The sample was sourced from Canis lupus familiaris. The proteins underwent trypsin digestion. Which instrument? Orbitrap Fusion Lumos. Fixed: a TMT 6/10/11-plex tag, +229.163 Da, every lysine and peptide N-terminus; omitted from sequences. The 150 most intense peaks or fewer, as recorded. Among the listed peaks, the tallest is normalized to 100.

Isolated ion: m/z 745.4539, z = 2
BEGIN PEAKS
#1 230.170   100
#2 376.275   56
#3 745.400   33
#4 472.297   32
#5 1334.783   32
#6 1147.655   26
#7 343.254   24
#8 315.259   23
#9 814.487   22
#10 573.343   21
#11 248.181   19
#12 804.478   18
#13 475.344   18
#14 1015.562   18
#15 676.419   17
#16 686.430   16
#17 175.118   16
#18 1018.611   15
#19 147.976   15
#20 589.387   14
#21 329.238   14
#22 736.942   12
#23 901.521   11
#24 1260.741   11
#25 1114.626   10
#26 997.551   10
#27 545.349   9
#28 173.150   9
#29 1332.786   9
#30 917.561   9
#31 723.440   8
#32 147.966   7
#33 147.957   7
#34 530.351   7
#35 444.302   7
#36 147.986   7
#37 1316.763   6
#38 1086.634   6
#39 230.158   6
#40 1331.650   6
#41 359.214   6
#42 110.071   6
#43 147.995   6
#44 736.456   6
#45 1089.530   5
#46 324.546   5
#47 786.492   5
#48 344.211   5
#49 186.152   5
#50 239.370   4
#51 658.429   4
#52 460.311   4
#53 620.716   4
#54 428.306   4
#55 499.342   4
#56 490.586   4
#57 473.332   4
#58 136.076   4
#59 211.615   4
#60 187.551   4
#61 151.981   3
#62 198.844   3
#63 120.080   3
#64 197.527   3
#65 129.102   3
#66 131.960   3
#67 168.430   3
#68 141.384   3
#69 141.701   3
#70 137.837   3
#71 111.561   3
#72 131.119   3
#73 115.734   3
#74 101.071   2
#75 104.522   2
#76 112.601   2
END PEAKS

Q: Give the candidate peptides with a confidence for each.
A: IETLQSNVK
P(correct): 0.99

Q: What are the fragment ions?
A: y1 at 376.275, y2 at 475.344, y3 at 589.387, y4 at 676.419, y5 at 804.478, y6 at 917.561, y7 at 1018.611, y8 at 1147.655, b1 at 343.254, b2 at 472.297, b3 at 573.343, b4 at 686.430, b5 at 814.487, b6 at 901.521, b7 at 1015.562, b8 at 1114.626, b7-H2O at 997.551, a1 at 315.259, a2 at 444.302, a3 at 545.349, a4 at 658.429, a5 at 786.492, a8 at 1086.634, parent-NH3^2 at 736.942, Q immonium at 101.071, whole tag at 230.170

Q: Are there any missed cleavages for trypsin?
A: Count: 0.

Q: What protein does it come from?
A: GRIP domain-containing protein (A0A8C0SUG9), residues 1035 to 1043; the same sequence is also encoded elsewhere (other genes: 11).

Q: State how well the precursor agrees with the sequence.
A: The theoretical m/z is 745.4531, which gives an error of +1.0 ppm.

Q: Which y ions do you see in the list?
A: y1, y2, y3, y4, y5, y6, y7 and y8.